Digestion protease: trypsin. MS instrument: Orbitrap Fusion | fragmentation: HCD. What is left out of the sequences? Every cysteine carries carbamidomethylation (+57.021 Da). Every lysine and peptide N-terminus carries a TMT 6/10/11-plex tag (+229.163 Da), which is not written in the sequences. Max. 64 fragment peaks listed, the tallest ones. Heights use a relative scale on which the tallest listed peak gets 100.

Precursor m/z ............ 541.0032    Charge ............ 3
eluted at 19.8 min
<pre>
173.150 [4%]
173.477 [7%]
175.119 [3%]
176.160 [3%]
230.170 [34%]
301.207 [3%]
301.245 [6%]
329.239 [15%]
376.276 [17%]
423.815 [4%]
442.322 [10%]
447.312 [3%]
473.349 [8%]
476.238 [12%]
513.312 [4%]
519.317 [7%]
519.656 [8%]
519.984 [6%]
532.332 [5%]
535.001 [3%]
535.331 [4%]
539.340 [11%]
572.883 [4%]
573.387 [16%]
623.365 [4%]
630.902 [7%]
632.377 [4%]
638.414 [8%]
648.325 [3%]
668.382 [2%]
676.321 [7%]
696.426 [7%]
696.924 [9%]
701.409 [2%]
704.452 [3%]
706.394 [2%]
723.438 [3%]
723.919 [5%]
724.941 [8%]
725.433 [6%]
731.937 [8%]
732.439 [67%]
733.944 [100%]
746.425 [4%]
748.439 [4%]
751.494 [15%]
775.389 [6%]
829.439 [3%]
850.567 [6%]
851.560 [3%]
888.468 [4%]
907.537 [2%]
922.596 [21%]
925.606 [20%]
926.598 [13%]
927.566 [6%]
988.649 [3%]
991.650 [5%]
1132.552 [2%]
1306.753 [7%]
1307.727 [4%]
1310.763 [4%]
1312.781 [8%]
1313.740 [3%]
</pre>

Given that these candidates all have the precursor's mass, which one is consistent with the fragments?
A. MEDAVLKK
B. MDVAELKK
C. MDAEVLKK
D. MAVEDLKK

Option C.

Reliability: almost certain
Peak identities: 230.17 whole tag; 376.28 y1; 573.39 y6++; 476.24 b2; 473.35 y4++; 676.32 b4; 630.90 y7++; 775.39 b5; 535.33 p-NH3+++; 423.82 y3++; 623.37 b7++; 888.47 b6; 535.00 p-H2O+++; 648.33 a4